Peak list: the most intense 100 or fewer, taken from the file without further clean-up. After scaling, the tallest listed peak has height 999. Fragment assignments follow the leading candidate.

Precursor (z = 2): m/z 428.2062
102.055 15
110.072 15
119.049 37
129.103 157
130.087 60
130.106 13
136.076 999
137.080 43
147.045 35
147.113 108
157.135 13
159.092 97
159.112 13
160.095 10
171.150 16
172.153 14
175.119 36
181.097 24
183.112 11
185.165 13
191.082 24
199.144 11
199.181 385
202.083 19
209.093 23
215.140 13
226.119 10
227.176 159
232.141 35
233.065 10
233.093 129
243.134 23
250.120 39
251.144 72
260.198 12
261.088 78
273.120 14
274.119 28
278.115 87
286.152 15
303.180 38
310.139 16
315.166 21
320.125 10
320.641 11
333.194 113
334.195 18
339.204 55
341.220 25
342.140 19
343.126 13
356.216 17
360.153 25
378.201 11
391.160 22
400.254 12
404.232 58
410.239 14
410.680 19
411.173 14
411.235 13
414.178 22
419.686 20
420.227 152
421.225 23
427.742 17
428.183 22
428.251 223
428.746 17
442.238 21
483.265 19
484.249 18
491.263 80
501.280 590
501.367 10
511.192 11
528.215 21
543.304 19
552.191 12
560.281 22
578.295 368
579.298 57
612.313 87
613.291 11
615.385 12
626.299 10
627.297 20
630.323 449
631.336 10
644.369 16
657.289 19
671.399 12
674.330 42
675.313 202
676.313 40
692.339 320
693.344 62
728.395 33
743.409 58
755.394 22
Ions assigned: y1-18 = 129.103 | y1-17 = 130.087 | y1-18 iso1 = 130.106 | Imm-Y = 136.076 | Imm-Y iso1 = 137.080 | y1 = 147.113 | Imm-W = 159.092 | Imm-W iso1 = 160.095 | int NS = 202.083 | a2 = 250.120 | b2-17 = 261.088 | int NSA = 273.120 | int SW = 274.119 | b2 = 278.115 | y2 = 333.194 | y2 iso1 = 334.195 | int NSAS = 360.153 | y3 = 420.227 | y4 = 491.263 | y5-18 = 560.281 | y5 = 578.295 | y5 iso1 = 579.298 | y6-18 = 674.330 | y6-17 = 675.313 | y6-17 iso1 = 676.313 | y6 = 692.339 | y6 iso1 = 693.344
Possible sequences: {"YNSASWK": 0.99}
Modified residues: none
Elemental formula: C39H54N10O12
Calculated mass: 854.3923 Da
Precursor error: +6.5 ppm
Protein: Porin (DVU_0799, Q72DY0)
Organism: Nitratidesulfovibrio vulgaris
Precursor neutral mass: 854.398 Da
Residues whose order the peaks leave open: none

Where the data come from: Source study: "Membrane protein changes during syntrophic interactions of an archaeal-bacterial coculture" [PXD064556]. The study's record names Nitratidesulfovibrio vulgaris str. Hildenborough and Methanococcus maripaludis S2. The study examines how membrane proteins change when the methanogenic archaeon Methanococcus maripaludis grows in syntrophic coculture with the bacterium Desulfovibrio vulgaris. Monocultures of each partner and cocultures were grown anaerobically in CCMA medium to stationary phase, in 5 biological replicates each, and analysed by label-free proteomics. Sample details: material: whole cells; medium: CCMA medium, anaerobic, 37 °C; time: stationary phase. Peptides were produced with trypsin as the protease. Acquired on Orbitrap Exploris 480 with HCD.